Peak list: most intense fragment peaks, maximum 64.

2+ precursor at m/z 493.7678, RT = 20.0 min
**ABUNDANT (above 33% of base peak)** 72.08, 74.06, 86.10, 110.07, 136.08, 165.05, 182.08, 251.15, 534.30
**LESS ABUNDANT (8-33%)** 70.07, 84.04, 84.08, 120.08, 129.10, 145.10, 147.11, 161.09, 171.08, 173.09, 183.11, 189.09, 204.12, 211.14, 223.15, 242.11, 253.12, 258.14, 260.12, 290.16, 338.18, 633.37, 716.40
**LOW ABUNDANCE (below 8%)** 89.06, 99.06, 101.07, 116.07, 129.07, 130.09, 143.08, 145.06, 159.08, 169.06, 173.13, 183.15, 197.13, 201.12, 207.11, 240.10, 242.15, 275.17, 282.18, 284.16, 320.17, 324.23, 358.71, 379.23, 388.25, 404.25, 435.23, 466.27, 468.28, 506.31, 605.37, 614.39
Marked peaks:
ion	m/z
y1	182.08
y2	253.12
b2	251.15
b3	338.18
b4	435.23
b5	534.30
b6	633.37
b3-H2O	320.17
b7-H2O	716.40
b7-H2O 2+	358.71
a2	223.15
a5	506.31
a6	605.37
int(TA-CO)	145.10
int(TA)	173.09
int(LS-CO)	173.13
int(LS-H2O)	183.11
int(PV)	197.13
int(LS)	201.12
int(SPV)	284.16
int(PVVTA)	468.28
imm(P)	70.07
imm(V)	72.08
imm(T)	74.06
imm(L/I)	86.10
imm(H)	110.07
imm(Y)	136.08
Peptide matches:
* HLSPVVTAY [confident, 99%]
PTMs: none
Theoretical neutral mass: 985.5233 Da
Mass error: -2.3 ppm
Share of listed intensity explained: 67%
Bonds covered: 7 of 8
Source protein: Alanine--glyoxylate aminotransferase 2, mitochondrial (AGXT2, Q9BYV1)
Taxon: Homo sapiens
Precursor neutral mass: 985.521 Da
Order not fixed by the main ion series: H1-L2

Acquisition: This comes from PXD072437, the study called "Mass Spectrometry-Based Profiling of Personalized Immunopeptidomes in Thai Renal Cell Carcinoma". The sample was sourced from Homo sapiens. Sample conditions: material: kidney tumour tissue; clinical group: renal cell carcinoma; extract: HLA class I immunopeptides (W6/32 immunoprecipitation); fraction: 2. Protease digestion: not performed. What were the spectra measured on? Q Exactive HF.